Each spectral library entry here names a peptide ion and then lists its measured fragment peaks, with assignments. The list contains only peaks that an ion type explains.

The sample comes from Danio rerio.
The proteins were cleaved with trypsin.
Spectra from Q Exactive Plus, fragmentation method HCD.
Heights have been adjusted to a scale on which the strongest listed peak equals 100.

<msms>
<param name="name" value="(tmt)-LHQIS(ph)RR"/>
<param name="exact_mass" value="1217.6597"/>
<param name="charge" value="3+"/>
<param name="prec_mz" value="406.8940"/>
<mz_values>101.071 110.071 112.087 175.118 230.170 240.660 304.689 315.258 321.195 343.253 374.233 389.724 400.240 452.317 473.791 480.311 513.324 608.369</mz_values>
<intensity_values>4 9 3 7 4 4 4 2 2 7 100 2 3 2 1 9 2 1</intensity_values>
<annotation>"imm Q" "imm H" "imm R-NH3" "y1+" "intact tag" "b2++" "b3++" "a1+" "y5-H3PO4++" "b1+" "precursor-H3PO4+++" "y6-H3PO4++" "y3-H3PO4+" "a2+" "b6-H3PO4++" "b2+" "y4-H3PO4+" "b3+"</annotation>
</msms>
ID confidence: very strong

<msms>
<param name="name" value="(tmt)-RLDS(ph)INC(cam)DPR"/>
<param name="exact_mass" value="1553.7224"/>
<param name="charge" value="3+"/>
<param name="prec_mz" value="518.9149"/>
<mz_values>112.087 158.092 175.118 254.160 255.144 272.171 307.694 342.204 398.746 455.766 504.755 535.782 593.295 614.381 642.283</mz_values>
<intensity_values>3 3 25 5 8 100 20 14 4 4 2 3 49 3 7</intensity_values>
<annotation>"imm R-NH3" "y1-NH3+" "y1+" "y2-H2O+" "y2-NH3+" "y2+" "b3++" "b4-H3PO4++" "b5-H3PO4++" "b6-H3PO4++" "b6++" "b7-H3PO4++" "b8-H3PO4++" "b3+" "b8++"</annotation>
</msms>
ID confidence: very strong

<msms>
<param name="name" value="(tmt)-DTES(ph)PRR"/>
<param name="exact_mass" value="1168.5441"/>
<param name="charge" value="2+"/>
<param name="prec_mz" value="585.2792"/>
<mz_values>112.087 157.108 175.119 230.169 345.196 411.245 428.272 446.243 449.232 497.293 536.289 575.286 576.766 595.269 644.307 727.383 897.458</mz_values>
<intensity_values>3 2 22 3 6 2 6 2 2 3 100 7 3 2 9 4 7</intensity_values>
<annotation>"imm R-NH3" "y1-H2O+" "y1+" "intact tag" "b1+" "y3-NH3+" "y3+" "b2+" "b6-H3PO4++" "y4-H3PO4+" "precursor-H3PO4++" "b3+" "precursor-NH3++" "y4+" "b4-H3PO4+" "y6-H3PO4+" "b6-H3PO4+"</annotation>
</msms>
ID confidence: very strong

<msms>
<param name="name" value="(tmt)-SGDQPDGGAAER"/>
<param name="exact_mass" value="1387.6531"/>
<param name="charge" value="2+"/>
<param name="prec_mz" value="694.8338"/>
<mz_values>112.087 158.091 175.118 230.169 287.133 289.206 317.201 358.170 374.222 489.248 560.276 589.311 617.306 675.304 685.825 772.354 829.384 882.397 883.387 900.412 943.425 1014.463 1072.461 1085.501 1214.542</mz_values>
<intensity_values>8 6 45 25 6 4 9 6 4 92 100 4 29 5 20 18 52 8 13 47 6 9 10 9 12</intensity_values>
<annotation>"imm R-NH3" "y1-NH3+" "y1+" "intact tag" "y2-NH3+" "a1+" "b1+" "y3-NH3+" "b2+" "b3+" "y6+" "a4+" "b4+" "y7+" "precursor-H2O++" "y8+" "b6+" "y9-H2O+" "y9-NH3+" "y9+" "b8+" "b9+" "y11+" "b10+" "b11+"</annotation>
</msms>
ID confidence: very strong

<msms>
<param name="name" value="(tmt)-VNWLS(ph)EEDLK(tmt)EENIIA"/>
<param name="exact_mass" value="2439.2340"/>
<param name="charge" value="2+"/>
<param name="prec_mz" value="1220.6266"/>
<mz_values>230.170 301.243 329.237 443.280 601.363 629.359 742.443 811.464 827.960 892.481 940.509 957.004 1014.024 1045.606 1063.010 1070.566 1119.552 1127.109 1158.689 1171.632 1176.100 1184.573 1273.714 1600.832</mz_values>
<intensity_values>23 8 14 12 5 10 9 7 4 5 2 7 22 3 3 22 4 14 6 100 2 9 2 3</intensity_values>
<annotation>"intact tag" "a1+" "b1+" "b2+" "a3+" "b3+" "b4+" "b5-H3PO4+" "b10-H3PO4++" "b11-H3PO4++" "b6-H3PO4+" "b12-H3PO4++" "b13-H3PO4++" "y7+" "b13++" "b14-H3PO4++" "b14++" "b15-H3PO4++" "y8+" "precursor-H3PO4++" "b15++" "b8-H3PO4+" "y9+" "y12-H3PO4+"</annotation>
</msms>
ID confidence: very strong